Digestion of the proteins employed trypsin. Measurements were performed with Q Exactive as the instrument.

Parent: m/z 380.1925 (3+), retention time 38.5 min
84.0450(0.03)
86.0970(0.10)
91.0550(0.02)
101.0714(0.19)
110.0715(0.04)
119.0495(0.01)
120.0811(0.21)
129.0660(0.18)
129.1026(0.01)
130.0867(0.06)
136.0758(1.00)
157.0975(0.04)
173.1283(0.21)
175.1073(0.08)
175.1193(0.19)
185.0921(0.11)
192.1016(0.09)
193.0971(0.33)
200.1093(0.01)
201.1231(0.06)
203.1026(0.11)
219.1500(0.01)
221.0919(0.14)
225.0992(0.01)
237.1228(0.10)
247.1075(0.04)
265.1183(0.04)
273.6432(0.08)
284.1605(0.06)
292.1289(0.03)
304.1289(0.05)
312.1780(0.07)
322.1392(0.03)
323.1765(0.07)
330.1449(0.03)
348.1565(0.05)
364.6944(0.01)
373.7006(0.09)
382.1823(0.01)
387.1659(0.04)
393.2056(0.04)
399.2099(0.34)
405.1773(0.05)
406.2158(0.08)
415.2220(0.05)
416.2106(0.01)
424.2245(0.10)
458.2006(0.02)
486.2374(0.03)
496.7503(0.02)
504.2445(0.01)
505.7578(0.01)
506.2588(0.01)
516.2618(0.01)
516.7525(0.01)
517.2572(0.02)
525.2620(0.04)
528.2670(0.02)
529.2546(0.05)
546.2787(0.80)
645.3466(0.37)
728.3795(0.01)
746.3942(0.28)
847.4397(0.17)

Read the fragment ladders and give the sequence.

With a charge of 3+, the precursor at m/z 380.1925 amounts to 1137.556 Da as a neutral molecule.

y fragments, read from the C-terminus, starting with one water and one proton (19.018):
y1 175.1193: +156.1015 = R
y2 312.1780: +137.0587 = H
y3 399.2099: +87.0319 = S
y4 546.2787: +147.0688 = F
y5 645.3466: +99.0679 = V
y6 746.3942: +101.0476 = T
y7 847.4397: +101.0455 = T
From the last y ion to the intact peptide (MH+): 291.12 = possibly Q + Y (order not shown)

b ladder, starting at 1.007 for a proton, read from the N-terminus:
b ion 129.0660: +128.0587 = possibly Q, or A + G (order not shown)
b ion 292.1289: +163.0629 = Y

So far the sequence reads [gap 128.0587]YTTVFSHR, with masses in place of the unread parts.

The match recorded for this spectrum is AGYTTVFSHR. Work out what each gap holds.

AG weighs 128.059, for the gap of 128.0587.
Whole peptide: calculated 1137.557 Da, measured 1137.556.

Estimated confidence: firm
Peak identities:
175.1193,y1
312.1780,y2
399.2099,y3
200.1093,y3^2
546.2787,y4
273.6432,y4^2
645.3466,y5
323.1765,y5^2
746.3942,y6
373.7006,y6^2
847.4397,y7
424.2245,y7^2
505.7578,y8^2
129.0660,b2
292.1289,b3
382.1823,y3-17
528.2670,y4-18
529.2546,y4-17
728.3795,y6-18
364.6944,y6-18^2
415.2220,y7-18^2
496.7503,y8-18^2
525.2620,y9-18^2
101.0714,a2
173.1283,TV-28 internal
175.1073,TT-28 internal
185.0921,TT-18 internal
193.0971,GY-28 internal
201.1231,TV internal
203.1026,TT internal
221.0919,GY internal
225.0992,SH internal
237.1228,YT-28 internal
247.1075,YT-18 internal
265.1183,YT internal
304.1289,GYT-18 internal
322.1392,GYT internal
110.0715,H immonium
120.0811,F immonium
136.0758,Y immonium
506.2588,y8^2 13C